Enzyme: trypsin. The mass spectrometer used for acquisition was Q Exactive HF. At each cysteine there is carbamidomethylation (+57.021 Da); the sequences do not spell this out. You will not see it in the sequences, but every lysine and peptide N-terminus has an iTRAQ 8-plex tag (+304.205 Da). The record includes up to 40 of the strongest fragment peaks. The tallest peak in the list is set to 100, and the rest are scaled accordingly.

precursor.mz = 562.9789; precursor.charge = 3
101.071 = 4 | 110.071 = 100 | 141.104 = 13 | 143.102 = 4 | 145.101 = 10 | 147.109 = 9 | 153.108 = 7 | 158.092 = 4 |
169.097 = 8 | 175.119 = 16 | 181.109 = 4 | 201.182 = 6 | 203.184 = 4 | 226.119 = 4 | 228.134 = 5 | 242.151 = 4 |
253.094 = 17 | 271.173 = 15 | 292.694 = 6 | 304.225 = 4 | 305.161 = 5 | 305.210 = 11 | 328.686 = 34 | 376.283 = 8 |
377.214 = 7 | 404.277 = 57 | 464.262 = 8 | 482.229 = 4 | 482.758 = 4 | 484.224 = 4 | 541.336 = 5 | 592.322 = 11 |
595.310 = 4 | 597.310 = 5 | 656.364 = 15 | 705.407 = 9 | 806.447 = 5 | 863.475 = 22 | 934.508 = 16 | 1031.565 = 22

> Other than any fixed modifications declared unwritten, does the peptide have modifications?
No modification to report.

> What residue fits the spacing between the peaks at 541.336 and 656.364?
Gap of 115.028 observed, consistent with residue mass 115.027 for aspartate (D).

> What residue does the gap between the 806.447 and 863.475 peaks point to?
The step is 57.028; glycine (G) has residue mass 57.021 and matches it.

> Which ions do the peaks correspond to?
175.119 y1 +R; 464.262 y4 +AAF; 592.322 y5 +Q; 705.407 y6 +L; 806.447 y7 +T; 863.475 y8 +G; 934.508 y9 +A; 1031.565 y10 +P; 404.277 b1 +V; 541.336 b2 +H; 271.173 b2++; 656.364 b3 +D; 328.686 b3++; 377.214 b4++ +P; 158.092 y1-NH3; 305.161 y2-NH3; 482.758 b7-H2O++; 376.283 a1; 169.097 internal PA; 226.119 internal PAG; 242.151 internal LQ; 253.094 internal HD; 101.071 imm. Q; 110.071 imm. H; 305.210 cleaved tag

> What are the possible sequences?
  VHDPAGTLQAAFR: very strong

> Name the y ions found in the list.
y1, y4, y5, y6, y7, y8, y9 and y10.